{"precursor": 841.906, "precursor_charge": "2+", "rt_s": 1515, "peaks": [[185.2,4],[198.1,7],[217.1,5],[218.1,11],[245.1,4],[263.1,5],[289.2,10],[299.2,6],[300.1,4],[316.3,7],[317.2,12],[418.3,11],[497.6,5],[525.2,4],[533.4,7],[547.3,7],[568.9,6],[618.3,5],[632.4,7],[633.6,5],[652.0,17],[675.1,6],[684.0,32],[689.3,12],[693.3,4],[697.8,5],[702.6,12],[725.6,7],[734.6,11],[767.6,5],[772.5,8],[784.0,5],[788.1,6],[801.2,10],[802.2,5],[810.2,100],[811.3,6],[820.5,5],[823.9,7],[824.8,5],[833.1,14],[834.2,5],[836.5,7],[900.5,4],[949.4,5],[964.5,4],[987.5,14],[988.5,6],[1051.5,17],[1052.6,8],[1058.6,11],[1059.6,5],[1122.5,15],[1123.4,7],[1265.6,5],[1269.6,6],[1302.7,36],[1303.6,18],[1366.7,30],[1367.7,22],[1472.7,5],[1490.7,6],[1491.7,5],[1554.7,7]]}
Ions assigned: 218.1 y(2) +AK, 418.3 y(4) +EA, 547.3 y(5) +E, 618.3 y(6) +A, 689.3 y(7) +A, 836.5 y(8) +M[Oxidation], 964.5 y(9) +Q, 1051.5 y(10) +S, 1122.5 y(11) +A, 1269.6 y(12) +F, 1366.7 y(13) +P, 684.0 y(13)++, 734.6 y(14)++ +T, 1554.7 y(15) +S, 317.2 b(3) +KST, 632.4 b(6) +PFA, 1265.6 b(12), 198.1 b(2)-H2O, 299.2 b(3)-H2O, 533.4 a(5), 289.2 y(3) or a(3), 833.1 p-H2O++, 1052.6 y(10) iso1, 1123.4 y(11) iso1, 1367.7 y(13) iso1
Best hit: KSTPFASQM[Oxidation]AAEEAAK (near certain)
Modified residues: oxidation on M9
Elemental formula: C71H115N19O26S
Theoretical neutral mass: 1681.7981 Da
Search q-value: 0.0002
Neutral mass: 1681.797 Da

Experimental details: The sample: organism: enrichment culture (Acetobacterium wieringae and Comamonas sp.); material: cells; medium: H2/bicarbonate minimal medium; treatment: no isoprene; time: 10 days. The protein sample was treated with trypsin for digestion. Acquisition details: instrument Orbitrap Fusion Lumos, fragmentation HCD. Fragment m/z values are accurate only to about 0.5.